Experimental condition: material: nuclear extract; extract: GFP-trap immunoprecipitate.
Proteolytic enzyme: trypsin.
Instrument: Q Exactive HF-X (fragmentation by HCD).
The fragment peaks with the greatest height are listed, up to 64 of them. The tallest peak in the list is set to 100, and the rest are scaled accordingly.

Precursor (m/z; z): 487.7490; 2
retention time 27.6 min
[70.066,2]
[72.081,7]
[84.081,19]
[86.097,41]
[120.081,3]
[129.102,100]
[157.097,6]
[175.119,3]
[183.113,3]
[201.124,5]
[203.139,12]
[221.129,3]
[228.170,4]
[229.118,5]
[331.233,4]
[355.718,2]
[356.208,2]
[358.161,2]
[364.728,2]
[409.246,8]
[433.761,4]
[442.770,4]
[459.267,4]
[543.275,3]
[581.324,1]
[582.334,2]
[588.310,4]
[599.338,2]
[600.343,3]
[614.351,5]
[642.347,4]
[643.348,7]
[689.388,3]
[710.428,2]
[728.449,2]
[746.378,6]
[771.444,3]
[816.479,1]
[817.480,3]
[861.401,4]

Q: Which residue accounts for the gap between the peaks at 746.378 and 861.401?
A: The residue matching the gap of 115.023 is aspartate (D), residue mass 115.027.

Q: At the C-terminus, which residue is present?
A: Arginine, symbol R.

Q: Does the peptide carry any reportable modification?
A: The answer is no.

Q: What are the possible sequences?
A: LDGTEINGR, very high, 99%

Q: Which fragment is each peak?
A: 86.097 (immonium L/I); 175.119 (y1); 201.124 (a2); 229.118 (b2); 459.267 (y4); 588.310 (y5); 746.378 (y7); 861.401 (y8)
Likely co-fragmented peptide: GVKEEVKLA (2+, m/z 486.79): 157.097 (b2); 203.139 (y2); 331.233 (y3); 543.275 (b5); 642.347 (b6); 816.479 (y7)